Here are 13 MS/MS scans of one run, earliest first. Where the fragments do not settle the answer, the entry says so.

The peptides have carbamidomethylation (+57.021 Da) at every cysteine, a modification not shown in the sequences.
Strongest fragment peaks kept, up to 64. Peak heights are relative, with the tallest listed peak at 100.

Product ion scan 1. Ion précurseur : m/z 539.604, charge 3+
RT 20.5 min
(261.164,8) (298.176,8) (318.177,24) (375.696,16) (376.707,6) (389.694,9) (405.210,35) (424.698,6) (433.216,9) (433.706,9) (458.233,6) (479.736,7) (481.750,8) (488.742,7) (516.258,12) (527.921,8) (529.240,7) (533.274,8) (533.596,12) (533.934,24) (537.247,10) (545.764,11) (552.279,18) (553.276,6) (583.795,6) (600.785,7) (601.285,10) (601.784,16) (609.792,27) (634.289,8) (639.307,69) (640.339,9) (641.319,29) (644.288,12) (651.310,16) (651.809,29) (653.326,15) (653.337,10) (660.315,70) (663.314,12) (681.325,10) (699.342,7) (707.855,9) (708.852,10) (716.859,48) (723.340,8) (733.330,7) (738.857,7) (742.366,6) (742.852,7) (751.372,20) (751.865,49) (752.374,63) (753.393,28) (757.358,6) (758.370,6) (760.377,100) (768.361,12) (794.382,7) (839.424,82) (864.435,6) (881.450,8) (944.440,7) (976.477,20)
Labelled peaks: nothing assigned
Proposed sequence: no confident match

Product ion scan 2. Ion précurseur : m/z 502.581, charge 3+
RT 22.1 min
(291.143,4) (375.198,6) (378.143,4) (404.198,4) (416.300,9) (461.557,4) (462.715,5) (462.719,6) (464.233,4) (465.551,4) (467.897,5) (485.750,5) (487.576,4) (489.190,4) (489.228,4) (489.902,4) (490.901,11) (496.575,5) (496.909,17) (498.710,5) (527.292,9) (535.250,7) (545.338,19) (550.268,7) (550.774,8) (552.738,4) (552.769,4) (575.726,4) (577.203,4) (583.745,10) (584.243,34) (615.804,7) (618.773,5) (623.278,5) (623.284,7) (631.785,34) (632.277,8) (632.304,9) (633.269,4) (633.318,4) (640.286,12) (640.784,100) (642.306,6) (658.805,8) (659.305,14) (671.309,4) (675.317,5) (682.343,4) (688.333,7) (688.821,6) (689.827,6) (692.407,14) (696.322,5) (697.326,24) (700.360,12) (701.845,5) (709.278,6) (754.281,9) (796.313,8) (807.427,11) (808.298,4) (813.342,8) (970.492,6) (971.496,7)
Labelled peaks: nothing assigned
Proposed sequence: not identified

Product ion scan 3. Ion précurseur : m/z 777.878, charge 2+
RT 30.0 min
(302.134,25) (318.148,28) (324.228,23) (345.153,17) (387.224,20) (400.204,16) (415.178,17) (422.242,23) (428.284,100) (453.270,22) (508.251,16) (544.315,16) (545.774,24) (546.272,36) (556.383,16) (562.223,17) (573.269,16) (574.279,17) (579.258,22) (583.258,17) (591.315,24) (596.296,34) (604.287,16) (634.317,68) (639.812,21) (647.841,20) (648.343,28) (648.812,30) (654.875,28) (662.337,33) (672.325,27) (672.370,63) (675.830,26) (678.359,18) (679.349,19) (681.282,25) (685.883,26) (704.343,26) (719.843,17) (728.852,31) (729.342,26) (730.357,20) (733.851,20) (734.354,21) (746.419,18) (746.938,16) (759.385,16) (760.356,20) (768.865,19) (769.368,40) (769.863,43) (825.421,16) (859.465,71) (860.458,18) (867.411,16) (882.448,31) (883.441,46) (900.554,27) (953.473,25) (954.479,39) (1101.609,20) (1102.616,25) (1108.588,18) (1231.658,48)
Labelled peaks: nothing assigned
Proposed sequence: no reliable match

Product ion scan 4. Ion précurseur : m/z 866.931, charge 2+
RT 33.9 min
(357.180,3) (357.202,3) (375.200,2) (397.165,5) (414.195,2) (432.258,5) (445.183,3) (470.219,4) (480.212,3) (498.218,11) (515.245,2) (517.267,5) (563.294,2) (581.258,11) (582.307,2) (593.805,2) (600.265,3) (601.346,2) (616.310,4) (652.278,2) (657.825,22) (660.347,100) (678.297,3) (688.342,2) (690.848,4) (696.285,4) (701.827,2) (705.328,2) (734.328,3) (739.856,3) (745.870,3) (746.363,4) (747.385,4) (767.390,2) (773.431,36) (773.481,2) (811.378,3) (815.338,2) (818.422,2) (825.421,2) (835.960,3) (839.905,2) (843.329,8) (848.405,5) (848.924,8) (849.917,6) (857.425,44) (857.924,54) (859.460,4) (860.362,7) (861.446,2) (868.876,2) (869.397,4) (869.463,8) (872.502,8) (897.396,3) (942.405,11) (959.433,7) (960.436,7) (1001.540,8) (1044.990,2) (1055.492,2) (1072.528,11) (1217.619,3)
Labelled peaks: nothing assigned
Proposed sequence: not identified
A peptide near this m/z would explain some peaks: QIDGTTDEVLPMGSLR (2+), giving 414.195 (b4+) | 432.258 (y4+) | 515.245 (b5+) | 563.294 (y5+) | 660.347 (y6+) | 773.431 (y7+) | 860.362 (b8+) | 872.502 (y8+) | 959.433 (b9+) | 1001.540 (y9+) | 1217.619 (y11+)

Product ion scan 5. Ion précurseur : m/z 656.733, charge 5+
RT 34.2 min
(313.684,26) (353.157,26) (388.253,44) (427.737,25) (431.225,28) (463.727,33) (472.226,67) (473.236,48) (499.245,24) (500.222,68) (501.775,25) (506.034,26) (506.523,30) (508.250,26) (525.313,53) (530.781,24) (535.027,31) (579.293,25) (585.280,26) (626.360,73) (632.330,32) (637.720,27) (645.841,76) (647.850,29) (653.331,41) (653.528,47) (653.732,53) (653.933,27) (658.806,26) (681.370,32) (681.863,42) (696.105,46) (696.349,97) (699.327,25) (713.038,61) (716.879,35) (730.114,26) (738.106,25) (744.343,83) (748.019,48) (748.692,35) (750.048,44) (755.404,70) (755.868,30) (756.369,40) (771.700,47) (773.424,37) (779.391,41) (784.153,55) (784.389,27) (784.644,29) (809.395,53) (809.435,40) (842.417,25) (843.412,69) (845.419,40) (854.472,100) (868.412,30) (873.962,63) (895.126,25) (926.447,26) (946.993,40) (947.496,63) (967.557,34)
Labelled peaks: nothing assigned
Proposed sequence: no confident match

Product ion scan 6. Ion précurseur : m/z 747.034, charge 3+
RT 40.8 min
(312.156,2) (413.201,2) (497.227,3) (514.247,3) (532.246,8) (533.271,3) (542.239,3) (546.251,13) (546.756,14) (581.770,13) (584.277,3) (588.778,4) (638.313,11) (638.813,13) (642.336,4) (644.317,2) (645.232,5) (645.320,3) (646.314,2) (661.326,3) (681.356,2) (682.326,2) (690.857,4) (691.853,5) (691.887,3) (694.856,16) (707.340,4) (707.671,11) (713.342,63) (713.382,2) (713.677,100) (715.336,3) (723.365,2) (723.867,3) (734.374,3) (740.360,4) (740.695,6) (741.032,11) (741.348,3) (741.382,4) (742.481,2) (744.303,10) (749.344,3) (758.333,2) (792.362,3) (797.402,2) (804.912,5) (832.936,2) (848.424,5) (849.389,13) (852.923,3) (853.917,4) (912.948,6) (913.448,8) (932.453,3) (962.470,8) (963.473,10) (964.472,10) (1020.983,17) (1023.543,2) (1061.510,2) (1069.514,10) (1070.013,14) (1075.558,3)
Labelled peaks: nothing assigned
Proposed sequence: no peptide assigned
A peptide near this m/z would explain some peaks: VPDTESDLPHALLGMQWAEK (3+), giving 312.156 (b3+) | 413.201 (b4+) | 533.271 (y4+) | 661.326 (y5+) | 744.303 (b7+) | 849.389 (y7+) | 962.470 (y8+) | 1075.558 (y9+)

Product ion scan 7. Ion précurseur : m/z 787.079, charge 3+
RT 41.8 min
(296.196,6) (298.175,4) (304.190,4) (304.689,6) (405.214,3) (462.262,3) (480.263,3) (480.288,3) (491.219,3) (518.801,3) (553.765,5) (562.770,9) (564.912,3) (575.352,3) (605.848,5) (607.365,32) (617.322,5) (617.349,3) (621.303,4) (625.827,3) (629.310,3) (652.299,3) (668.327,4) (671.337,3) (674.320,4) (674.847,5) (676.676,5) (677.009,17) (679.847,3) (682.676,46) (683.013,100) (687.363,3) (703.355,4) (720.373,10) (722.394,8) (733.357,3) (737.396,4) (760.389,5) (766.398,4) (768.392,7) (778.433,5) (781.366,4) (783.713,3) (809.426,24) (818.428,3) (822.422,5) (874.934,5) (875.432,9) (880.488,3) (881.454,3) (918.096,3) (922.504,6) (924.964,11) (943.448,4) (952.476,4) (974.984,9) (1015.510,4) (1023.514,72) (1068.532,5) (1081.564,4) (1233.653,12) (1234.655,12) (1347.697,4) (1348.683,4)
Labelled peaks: nothing assigned
Proposed sequence: unknown

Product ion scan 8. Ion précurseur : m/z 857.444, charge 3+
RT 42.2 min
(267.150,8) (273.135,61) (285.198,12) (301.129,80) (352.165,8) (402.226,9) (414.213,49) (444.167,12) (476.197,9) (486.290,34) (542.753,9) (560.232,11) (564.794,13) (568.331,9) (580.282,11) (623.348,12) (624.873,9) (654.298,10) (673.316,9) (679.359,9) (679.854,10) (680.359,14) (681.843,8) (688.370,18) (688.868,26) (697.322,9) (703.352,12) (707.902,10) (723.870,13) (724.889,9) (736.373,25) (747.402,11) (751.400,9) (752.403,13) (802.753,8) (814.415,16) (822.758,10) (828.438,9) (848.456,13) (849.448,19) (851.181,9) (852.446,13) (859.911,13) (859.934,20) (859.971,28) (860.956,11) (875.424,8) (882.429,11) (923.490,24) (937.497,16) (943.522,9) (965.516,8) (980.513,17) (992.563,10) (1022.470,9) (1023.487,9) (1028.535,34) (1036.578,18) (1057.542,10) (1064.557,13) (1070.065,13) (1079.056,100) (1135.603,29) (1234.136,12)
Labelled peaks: nothing assigned
Proposed sequence: none found

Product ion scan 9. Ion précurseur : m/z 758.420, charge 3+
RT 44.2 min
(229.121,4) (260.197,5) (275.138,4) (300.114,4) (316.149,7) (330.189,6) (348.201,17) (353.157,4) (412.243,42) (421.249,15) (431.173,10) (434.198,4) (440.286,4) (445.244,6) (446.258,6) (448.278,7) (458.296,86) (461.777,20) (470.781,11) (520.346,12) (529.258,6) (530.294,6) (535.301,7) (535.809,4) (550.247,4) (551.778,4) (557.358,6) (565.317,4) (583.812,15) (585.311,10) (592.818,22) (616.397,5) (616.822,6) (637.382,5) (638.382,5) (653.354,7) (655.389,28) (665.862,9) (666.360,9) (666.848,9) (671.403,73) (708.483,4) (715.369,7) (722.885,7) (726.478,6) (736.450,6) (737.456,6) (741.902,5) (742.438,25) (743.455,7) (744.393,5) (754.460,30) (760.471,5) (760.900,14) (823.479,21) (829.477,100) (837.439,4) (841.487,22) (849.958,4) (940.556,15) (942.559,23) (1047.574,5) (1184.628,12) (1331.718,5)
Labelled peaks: nothing assigned
Proposed sequence: unidentified
A peptide near this m/z would explain some peaks: HPLPPLVSVENFISAGGVPTLK (3+), giving 260.197 (y2+) | 348.201 (b3+) | 458.296 (y4+) | 655.389 (b6+) | 754.460 (b7+) | 829.477 (y9+) | 940.556 (b9+) | 942.559 (y10+)

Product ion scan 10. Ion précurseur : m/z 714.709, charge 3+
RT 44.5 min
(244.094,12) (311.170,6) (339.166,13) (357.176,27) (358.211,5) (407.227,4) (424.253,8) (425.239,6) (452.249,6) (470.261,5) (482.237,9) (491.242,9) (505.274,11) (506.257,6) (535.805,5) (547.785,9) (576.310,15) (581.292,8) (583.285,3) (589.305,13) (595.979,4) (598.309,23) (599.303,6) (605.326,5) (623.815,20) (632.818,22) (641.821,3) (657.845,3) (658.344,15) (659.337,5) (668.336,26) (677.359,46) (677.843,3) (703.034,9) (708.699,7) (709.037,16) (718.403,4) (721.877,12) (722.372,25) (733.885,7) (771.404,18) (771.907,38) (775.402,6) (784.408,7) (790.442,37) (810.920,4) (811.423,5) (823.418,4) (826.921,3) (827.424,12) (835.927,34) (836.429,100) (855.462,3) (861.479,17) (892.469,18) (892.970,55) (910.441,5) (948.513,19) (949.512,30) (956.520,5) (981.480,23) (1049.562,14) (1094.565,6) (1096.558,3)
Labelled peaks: nothing assigned
Proposed sequence: unknown
A peptide near this m/z would explain some peaks: TAHPM(+15.99)GVLSALTSALTAFNPK (3+), giving 358.211 (y3+) | 505.274 (y4+) | 576.310 (y5+) | 677.359 (y6+) | 790.442 (y7+) | 823.418 (b8+) | 861.479 (y8+) | 910.441 (b9+) | 948.513 (y9+) | 981.480 (b10+) | 1049.562 (y10+) | 1094.565 (b11+)

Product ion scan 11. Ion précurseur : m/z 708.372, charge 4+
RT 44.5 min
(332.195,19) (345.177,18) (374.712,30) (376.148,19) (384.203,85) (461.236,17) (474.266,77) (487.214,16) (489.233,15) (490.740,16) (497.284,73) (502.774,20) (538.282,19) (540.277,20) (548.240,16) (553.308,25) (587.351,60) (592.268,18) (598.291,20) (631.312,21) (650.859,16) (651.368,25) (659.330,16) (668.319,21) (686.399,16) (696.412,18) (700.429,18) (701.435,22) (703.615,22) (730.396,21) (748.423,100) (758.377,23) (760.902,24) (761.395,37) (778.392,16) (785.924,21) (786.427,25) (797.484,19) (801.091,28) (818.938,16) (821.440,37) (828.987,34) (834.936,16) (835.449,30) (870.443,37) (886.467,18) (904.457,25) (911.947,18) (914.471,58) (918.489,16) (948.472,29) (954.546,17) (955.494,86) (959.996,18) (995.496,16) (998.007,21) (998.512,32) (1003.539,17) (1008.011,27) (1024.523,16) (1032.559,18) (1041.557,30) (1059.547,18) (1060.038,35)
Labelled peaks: nothing assigned
Proposed sequence: not identified

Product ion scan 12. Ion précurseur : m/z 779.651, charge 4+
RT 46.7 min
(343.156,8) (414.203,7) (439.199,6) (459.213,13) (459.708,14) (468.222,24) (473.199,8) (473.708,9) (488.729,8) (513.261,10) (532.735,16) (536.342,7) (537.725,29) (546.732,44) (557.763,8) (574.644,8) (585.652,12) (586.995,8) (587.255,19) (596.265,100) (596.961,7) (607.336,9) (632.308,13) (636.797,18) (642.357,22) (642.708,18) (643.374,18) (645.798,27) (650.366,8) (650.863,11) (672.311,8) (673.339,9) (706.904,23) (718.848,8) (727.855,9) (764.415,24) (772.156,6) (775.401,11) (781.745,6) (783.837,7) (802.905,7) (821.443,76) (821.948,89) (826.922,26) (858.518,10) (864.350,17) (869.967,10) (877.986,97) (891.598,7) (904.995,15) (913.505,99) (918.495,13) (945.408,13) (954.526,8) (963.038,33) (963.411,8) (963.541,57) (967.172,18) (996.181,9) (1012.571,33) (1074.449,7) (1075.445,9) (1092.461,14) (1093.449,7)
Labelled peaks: nothing assigned
Proposed sequence: no confident match

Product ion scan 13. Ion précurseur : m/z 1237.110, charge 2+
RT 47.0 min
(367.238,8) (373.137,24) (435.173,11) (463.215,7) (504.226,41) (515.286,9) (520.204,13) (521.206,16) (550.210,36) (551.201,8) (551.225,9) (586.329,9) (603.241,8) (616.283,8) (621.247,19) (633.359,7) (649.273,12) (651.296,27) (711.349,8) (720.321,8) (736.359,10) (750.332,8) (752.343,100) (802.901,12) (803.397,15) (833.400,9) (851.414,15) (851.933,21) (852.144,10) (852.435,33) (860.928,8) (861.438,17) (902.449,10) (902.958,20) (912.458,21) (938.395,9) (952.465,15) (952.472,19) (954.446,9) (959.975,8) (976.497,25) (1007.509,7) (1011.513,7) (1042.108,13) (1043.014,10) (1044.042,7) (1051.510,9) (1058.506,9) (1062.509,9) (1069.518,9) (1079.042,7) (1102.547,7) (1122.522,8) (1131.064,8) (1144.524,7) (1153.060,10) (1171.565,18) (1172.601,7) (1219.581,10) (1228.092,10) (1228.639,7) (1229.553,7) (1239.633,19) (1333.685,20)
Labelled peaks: nothing assigned
Proposed sequence: unidentified
A peptide near this m/z would explain some peaks: FVITATGGQTDQISTTVTFDADAI (2+), giving 504.226 (y5+) | 633.359 (b6+) | 651.296 (y6+) | 752.343 (y7+) | 851.414 (y8+) | 952.465 (y9+)

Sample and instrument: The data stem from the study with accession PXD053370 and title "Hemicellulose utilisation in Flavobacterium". The sample is from Flavobacterium sp. F52. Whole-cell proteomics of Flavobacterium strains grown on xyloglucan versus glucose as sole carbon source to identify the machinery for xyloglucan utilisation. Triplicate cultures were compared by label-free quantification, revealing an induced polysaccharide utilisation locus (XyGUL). Sample details: strain: DSM2064 (UW101); material: whole cells; medium: minimal A medium with xyloglucan. Peptides were generated by digestion with trypsin. Instrument | Orbitrap Fusion.